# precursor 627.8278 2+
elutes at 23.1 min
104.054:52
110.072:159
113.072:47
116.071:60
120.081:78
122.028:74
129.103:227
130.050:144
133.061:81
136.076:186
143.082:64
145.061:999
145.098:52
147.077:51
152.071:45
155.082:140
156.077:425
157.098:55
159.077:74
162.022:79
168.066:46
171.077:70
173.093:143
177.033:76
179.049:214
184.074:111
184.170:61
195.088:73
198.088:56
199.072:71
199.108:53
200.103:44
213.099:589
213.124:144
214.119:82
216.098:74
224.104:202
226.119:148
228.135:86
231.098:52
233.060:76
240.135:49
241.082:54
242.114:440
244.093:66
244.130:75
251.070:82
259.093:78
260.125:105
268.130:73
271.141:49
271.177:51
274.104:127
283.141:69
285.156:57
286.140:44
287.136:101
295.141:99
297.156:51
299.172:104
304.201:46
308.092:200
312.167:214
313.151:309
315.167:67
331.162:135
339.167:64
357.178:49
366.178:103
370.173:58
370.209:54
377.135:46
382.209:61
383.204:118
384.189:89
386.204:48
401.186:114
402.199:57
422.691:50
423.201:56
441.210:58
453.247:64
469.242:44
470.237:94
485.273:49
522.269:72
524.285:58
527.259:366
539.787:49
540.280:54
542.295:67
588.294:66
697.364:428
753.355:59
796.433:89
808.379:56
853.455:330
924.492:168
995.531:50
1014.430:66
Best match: ASTAAGVAVGSAVGH
Match probability: 99%
Formula: C52H87N17O19
Matched intensity: 44%
Bond coverage: 12 of 14
Organism: Mus musculus
Precursor neutral mass: 1253.641 Da
Matched peaks: 110.072 = imm. H | 156.077 = y1 | 159.077 = b2 | 195.088 = y2-H2O | 198.088 = GSA-H2O internal | 200.103 = AAG internal | 213.099 = y2 | 216.098 = GSA internal | 226.119 = TAA-H2O internal | 228.135 = AGV internal | 242.114 = b3-H2O | 244.130 = TAA internal | 260.125 = b3 | 299.172 = AAGV internal | 312.167 = y3 | 313.151 = b4-H2O | 315.167 = AVGS internal | 331.162 = b4 | 383.204 = y4 | 384.189 = b5-H2O | 402.199 = b5 | 441.210 = b6-H2O | 470.237 = y5 | 527.259 = y6 | 539.787 = y13-H2O++ | 540.280 = b7-H2O | 697.364 = y8 | 796.433 = y9 | 853.455 = y10 | 924.492 = y11 | 995.531 = y12

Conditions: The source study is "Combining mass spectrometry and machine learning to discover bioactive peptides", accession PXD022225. Sample species: Mus musculus. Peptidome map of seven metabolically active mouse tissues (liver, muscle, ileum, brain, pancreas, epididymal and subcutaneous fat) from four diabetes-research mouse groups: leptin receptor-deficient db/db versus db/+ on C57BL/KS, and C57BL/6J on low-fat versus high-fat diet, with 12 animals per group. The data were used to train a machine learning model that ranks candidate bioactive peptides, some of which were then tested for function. Recorded for this sample: material: liver; strain: C57BL/KS; genotype: Lepr db/+; health: lean control; time: age 15 weeks. No protease was used to prepare these peptides. Method used for fragmentation: HCD.